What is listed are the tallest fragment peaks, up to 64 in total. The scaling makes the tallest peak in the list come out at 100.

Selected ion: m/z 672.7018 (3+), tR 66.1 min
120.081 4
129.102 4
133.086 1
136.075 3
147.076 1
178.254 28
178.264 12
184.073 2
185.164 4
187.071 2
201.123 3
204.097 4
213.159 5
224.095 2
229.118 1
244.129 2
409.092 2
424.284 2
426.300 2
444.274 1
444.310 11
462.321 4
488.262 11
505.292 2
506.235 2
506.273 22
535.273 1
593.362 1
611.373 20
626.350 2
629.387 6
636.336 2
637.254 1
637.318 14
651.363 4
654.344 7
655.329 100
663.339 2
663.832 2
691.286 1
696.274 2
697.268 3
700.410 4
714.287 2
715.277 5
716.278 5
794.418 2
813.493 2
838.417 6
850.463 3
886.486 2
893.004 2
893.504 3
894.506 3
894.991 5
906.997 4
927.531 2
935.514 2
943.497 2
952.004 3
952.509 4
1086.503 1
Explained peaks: 147.076 is y(1)+ +Q; 204.097 is y(2)+ +G; 700.410 is y(6)+; 813.493 is y(7)+ +L; 927.531 is y(8)+ +N; 952.004 is y(16)++; 229.118 is b(2)+ +LD; 850.463 is b(14)++; 906.997 is b(15)++ +I; 935.514 is b(16)++ +G; 187.071 is y(2)-NH3+; 506.273 is y(9)-NH3++; 943.497 is y(16)-NH3++; 201.123 is a(2)+; 136.075 is Y immonium; 952.509 is y(16)++ 13C
Top candidate: LDIERPTYTNLNRLIGQ
Conf.: 99%
PTMs: none
Chemical formula: C88H146N26O28
Calculated monoisotopic mass: 2015.0800 Da
Neutral mass: 2015.084 Da

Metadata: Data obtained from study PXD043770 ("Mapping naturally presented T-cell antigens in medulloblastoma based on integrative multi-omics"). Taxon: Homo sapiens. Experimental condition: material: brain tumor tissue; clinical group: medulloblastoma; extract: HLA class II immunoprecipitation (Tü39 and L243). Proteolytic digestion was not part of the sample preparation. Fragmentation was carried out by HCD, with Orbitrap Fusion Lumos as the instrument.